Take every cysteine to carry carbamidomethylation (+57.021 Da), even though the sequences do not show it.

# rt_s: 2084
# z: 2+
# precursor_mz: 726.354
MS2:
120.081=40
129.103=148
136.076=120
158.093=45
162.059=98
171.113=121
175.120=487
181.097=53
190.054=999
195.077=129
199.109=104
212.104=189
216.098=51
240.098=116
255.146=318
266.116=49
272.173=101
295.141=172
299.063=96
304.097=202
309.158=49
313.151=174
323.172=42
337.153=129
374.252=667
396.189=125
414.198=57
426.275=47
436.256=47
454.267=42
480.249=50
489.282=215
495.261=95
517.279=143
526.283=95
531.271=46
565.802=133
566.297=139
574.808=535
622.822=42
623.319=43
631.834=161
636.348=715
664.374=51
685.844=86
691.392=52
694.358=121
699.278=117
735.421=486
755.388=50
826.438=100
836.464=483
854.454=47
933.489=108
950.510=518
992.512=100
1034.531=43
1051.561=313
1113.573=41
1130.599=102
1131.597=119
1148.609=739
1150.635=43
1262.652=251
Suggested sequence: [Acetyl]-M[Oxidation]NPTNTVFDAKR
Est. probability: 0.99
PTMs: acetylation on the N-terminus and oxidation on M1; Chemical formula: C61H98N18O21S; Bond coverage: 10 of 11; From protein: Heat shock cognate 71 kDa protein (HSPA8, P11142); Protein positions: 61-72; Taxon: Homo sapiens; Neutral mass: 1450.693 Da
Annotated peaks: 120.081 [immonium F]; 158.093 [y1-NH3+]; 162.059 [a1+]; 171.113 [PT-CO internal]; 175.120 [y1+]; 181.097 [PT-H2O internal]; 190.054 [b1+]; 199.109 [PT internal]; 212.104 [NP internal]; 216.098 [TN internal]; 240.098 [b2-CH4SO+]; 295.141 [NPT-H2O internal]; 304.097 [b2+]; 313.151 [NPT internal]; 337.153 [b3-CH4SO+]; 374.252 [y3+]; 414.198 [PTNT internal]; 489.282 [y4+]; 517.279 [y9-H2O++]; 526.283 [y9++]; 565.802 [y10-H2O++]; 566.297 [y10-NH3++]; 574.808 [y10++]; 622.822 [y11-H2O++]; 623.319 [y11-NH3++]; 631.834 [y11++]; 636.348 [y5+]; 694.358 [precursor-CH4SO++]; 699.278 [b6-H2O+]; 735.421 [y6+]; 836.464 [y7+]; 933.489 [y8-NH3+]; 950.510 [y8+]; 1034.531 [y9-NH3+]; 1051.561 [y9+]; 1130.599 [y10-H2O+]; 1131.597 [y10-H2O+ isotope]; 1148.609 [y10+]; 1262.652 [y11+]

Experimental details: The specimen is from Homo sapiens. Precursor fragmentation: HCD.